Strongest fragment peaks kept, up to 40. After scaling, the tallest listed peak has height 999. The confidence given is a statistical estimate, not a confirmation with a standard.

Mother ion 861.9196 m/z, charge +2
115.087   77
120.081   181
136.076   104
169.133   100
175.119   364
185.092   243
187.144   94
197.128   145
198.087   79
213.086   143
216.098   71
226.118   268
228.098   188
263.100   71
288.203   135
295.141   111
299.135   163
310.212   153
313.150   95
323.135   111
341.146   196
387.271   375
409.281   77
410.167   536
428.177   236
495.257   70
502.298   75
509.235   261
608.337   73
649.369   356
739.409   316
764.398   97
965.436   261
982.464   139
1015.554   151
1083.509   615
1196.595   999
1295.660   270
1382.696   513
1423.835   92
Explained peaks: 120.081 = immonium F | 175.119 = y1 | 185.092 = a2 | 198.087 = int. QS-18 | 213.086 = b2 | 216.098 = int. QS | 226.118 = int. PQ | 263.100 = int. DF | 288.203 = y2 | 313.150 = a3 | 323.135 = b3-18 | 341.146 = b3 | 387.271 = y3 | 410.167 = b4-18 | 428.177 = b4 | 502.298 = y4 | 509.235 = b5-18 | 649.369 = y5 | 764.398 = y6 | 965.436 = y7-17 | 982.464 = y7 | 1083.509 = y8 | 1196.595 = y9 | 1295.660 = y10 | 1382.696 = y11
Best match: DPQSVLTW(diox)DFDVLR (good, 90%)
Mods: dioxidation on W8
Elemental formula: C77H115N19O26
Precursor error: -0.8 ppm
Bond coverage: 12 of 13
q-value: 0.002

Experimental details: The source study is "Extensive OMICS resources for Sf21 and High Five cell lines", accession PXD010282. The study's record names Spodoptera frugiperda and Trichoplusia ni. Recorded for this sample: strain: Sf21; material: cells; extract: tryptic peptides, high pH reversed-phase prefractionated; method: MaxQuant Andromeda peak list, HCD FTMS. Proteins were subjected to digestion with trypsin. Note that fragments of known charge are reported as if singly charged.